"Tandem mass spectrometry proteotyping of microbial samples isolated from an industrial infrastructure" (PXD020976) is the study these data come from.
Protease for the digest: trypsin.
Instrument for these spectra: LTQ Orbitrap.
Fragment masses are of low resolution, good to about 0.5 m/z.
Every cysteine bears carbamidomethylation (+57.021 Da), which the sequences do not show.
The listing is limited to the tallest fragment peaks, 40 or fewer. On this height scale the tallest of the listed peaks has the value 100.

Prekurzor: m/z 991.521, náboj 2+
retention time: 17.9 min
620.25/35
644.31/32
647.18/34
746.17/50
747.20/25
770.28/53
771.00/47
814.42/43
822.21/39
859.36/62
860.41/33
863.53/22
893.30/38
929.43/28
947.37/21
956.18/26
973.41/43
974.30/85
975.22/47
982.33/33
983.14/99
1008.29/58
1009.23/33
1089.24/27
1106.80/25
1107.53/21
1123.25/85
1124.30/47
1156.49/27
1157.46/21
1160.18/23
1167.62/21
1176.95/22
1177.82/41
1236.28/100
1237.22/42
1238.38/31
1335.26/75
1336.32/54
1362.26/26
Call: KIEYIVLDDASDTTTAVK 0.90
Elemental formula: C87H144N20O32 | Intensity explained: 70% | Bond coverage: 7 of 17 | From protein: ABC transporter substrate-binding protein (DEE74_25620, A0A2P4RFZ2) | Position in protein: 59-76 | Measured neutral mass: 1981.027 Da
Peaks accounted for:
- 620.25: y(6)
- 647.18: b(5)
- 746.17: b(6)
- 747.20: b(6) isotope
- 822.21: y(8)
- 859.36: b(7)
- 860.41: b(7) isotope
- 893.30: y(9)
- 956.18: b(8)-H2O
- 974.30: b(8)
- 975.22: b(8) isotope
- 982.33: precursor-H2O^2+
- 983.14: precursor-NH3^2+
- 1008.29: y(10)
- 1009.23: y(10) isotope
- 1089.24: b(9)
- 1123.25: y(11)
- 1124.30: y(11) isotope
- 1160.18: b(10)
- 1236.28: y(12)
- 1237.22: y(12) isotope
- 1335.26: y(13)
- 1336.32: y(13) isotope
- 1362.26: b(12)